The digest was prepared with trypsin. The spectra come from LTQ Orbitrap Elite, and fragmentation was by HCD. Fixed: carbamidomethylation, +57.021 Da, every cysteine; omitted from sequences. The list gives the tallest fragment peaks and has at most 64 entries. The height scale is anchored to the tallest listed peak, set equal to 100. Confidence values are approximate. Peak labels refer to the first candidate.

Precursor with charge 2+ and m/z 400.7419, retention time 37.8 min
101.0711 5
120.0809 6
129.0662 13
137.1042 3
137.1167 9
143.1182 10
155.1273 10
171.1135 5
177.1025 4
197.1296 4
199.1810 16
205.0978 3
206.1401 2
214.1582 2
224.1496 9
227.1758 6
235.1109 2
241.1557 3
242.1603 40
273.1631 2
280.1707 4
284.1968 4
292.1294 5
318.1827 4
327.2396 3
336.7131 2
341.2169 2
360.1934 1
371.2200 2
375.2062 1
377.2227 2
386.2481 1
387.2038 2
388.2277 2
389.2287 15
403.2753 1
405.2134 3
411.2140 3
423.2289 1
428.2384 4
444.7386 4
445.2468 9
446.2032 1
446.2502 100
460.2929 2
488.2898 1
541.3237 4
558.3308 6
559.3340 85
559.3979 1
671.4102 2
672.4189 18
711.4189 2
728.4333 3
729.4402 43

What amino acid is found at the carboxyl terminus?
Lysine, i.e. K.

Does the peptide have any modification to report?
Yes, list a heavy SILAC label on K8.

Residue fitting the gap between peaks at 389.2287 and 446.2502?
The spacing of 57.0215 matches glycine (G), whose residue mass is 57.0215.

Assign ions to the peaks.
y4 446.2502; y7 729.4402; y2 242.1603; y6 672.4189; int. LI-CO 199.1810; y3 389.2287; b2 129.0662; y1 155.1273; int. GL-CO 143.1182; y2-H2O 224.1496; y1-H2O 137.1167; immonium F 120.0809; int. LI 227.1758; a2 101.0711; int. GFS 292.1294; int. GL 171.1135; y5(2+) 280.1707; int. GF-CO 177.1025; int. GLI 284.1968; y4-H2O 428.2384; int. IGF 318.1827; int. GF 205.0978; int. IGFS 405.2134; int. GLIG 341.2169; y6(2+) 336.7131; a3 214.1582; int. FS 235.1109; y3-H2O 371.2200

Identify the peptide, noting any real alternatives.
AGLIGFSK(+8) [99%]

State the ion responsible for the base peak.
The peak at m/z 446.2502 comes from y4, that is, the last 4 residues (GFSK), charge 1+.

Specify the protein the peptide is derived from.
3-oxoacyl-[acyl-carrier-protein] reductase FabG (fabG, P0AEK2), residues 156 to 163.

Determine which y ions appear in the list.
y1, y2, y3, y4, y5, y6 and y7.